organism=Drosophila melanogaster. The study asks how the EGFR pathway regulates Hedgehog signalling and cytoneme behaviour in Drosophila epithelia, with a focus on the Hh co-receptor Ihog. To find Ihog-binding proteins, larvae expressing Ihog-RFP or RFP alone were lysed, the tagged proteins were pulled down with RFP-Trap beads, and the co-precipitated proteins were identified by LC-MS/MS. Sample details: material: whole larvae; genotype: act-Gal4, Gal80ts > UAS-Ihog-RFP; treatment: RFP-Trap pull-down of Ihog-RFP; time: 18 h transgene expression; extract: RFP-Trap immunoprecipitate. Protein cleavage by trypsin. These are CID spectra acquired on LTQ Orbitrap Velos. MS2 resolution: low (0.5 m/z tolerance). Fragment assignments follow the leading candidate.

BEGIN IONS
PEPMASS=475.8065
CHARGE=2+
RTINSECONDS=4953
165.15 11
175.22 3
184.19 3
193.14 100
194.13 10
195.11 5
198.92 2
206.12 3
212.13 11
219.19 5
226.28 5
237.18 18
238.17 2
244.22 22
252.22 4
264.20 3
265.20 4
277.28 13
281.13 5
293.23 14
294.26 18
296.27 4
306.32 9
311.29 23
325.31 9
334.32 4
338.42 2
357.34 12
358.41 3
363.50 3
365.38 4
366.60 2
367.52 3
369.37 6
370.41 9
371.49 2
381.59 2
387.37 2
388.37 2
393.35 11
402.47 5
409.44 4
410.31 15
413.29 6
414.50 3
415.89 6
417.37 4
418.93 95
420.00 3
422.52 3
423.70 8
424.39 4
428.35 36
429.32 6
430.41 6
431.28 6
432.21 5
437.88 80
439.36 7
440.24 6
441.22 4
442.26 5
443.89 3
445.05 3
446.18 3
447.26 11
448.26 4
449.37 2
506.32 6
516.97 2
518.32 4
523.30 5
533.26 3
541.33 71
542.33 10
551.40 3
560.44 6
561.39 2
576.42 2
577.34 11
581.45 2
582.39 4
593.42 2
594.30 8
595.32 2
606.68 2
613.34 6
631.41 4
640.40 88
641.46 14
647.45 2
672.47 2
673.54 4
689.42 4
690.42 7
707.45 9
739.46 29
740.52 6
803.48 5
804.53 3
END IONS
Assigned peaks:
mz,ion
184.19,a2
212.13,b2
244.22,y2
293.23,b3-H2O
294.26,b3-NH3
311.29,b3
357.34,y3
358.41,y3 isotope
370.41,y7++
393.35,b4-NH3
410.31,b4
418.93,y8++
428.35,y4
429.32,y4 isotope
506.32,b5-NH3
523.30,b5
541.33,y5
542.33,y5 isotope
576.42,b6-H2O
577.34,b6-NH3
640.40,y6
641.46,y6 isotope
690.42,b7-NH3
707.45,b7
739.46,y7
740.52,y7 isotope
Candidates, best first:
#1 NPVVLALPK (prob. 99%)
Molecular formula: C45H79N11O11 | Theoretical neutral mass: 949.5961 Da | Backbone bonds with an ion: 7 of 8 | From protein: Delta-aminolevulinic acid dehydratase (Pbgs, Q9VTV9) | Position in protein: 97-105 | Residues whose order the peaks leave open: P8-K9